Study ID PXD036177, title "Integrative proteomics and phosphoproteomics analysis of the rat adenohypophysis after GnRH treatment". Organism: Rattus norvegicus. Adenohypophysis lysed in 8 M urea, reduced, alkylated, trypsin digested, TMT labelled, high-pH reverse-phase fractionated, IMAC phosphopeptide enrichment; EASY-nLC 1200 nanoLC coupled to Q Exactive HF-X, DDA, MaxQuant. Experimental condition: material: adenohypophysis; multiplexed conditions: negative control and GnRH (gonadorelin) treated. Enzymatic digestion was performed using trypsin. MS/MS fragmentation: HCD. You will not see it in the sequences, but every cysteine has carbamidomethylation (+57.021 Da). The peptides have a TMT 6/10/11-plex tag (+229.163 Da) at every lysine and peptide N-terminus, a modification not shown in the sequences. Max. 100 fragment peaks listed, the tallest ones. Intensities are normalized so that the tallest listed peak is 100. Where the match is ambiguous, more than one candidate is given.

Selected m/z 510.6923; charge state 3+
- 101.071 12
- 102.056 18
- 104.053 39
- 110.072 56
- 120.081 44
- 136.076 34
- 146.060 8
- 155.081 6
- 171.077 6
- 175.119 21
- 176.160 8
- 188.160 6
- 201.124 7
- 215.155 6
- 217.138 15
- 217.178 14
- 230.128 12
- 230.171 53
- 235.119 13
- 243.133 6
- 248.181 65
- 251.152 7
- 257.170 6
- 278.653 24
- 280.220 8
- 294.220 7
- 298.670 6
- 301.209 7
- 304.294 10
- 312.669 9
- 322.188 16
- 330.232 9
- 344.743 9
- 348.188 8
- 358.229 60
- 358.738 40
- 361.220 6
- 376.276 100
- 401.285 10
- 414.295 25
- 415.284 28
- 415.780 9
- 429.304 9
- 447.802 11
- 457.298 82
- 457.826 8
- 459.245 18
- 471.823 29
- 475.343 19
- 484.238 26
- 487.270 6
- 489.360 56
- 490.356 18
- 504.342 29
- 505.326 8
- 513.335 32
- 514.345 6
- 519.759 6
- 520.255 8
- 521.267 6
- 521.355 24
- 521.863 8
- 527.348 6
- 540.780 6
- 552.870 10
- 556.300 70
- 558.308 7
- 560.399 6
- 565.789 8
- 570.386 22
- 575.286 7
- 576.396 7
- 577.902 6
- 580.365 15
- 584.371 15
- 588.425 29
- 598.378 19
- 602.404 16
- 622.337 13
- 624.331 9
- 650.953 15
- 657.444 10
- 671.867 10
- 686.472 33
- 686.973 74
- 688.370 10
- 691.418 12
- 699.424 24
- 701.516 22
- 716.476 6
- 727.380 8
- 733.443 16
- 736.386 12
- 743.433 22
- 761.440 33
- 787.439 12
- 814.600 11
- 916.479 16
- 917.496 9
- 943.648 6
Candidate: KELLVLK [0.50]; alternatively KEIIVIK [0.50]
Explained peaks, assuming the first:
102.056,immonium E
230.171,intact tag
294.220,b(1)++
358.738,b(2)++
376.276,y(1)
415.284,b(3)++
471.823,b(4)++
489.360,y(2)
521.355,b(5)++
577.902,b(6)++
588.425,y(3)
701.516,y(4)
716.476,b(2)
814.600,y(5)
943.648,y(6)